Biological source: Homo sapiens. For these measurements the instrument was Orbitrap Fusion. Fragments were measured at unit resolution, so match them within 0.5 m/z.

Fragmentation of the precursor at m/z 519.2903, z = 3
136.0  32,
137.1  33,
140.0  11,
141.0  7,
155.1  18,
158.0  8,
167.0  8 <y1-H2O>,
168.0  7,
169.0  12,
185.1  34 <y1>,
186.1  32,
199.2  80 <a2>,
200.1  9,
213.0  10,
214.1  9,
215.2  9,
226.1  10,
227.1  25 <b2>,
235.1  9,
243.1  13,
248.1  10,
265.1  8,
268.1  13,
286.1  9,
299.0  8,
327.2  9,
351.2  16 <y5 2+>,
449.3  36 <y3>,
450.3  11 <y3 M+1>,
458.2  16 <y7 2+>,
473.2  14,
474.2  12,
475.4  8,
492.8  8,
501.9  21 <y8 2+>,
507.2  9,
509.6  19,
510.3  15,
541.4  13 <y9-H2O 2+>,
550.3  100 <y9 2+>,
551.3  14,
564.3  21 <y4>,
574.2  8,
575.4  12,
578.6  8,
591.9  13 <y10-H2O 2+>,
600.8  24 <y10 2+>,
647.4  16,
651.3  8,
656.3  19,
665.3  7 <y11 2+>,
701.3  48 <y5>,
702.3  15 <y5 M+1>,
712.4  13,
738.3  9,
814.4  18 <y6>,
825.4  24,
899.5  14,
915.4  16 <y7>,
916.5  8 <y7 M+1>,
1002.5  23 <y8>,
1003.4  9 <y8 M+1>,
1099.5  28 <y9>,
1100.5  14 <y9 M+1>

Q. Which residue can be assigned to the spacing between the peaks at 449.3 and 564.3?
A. Between the peaks lies a gap of 115.0, matching aspartate (D), for which the residue mass is 115.0.

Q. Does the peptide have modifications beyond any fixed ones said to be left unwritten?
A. Yes, it has a heavy SILAC label on K12 and a heavy SILAC label on R13.

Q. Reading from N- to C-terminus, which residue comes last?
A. R = arginine.

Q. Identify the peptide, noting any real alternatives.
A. LLETPSTLHDQK(+8.01)R(+10.01)
Chance of being right: 99%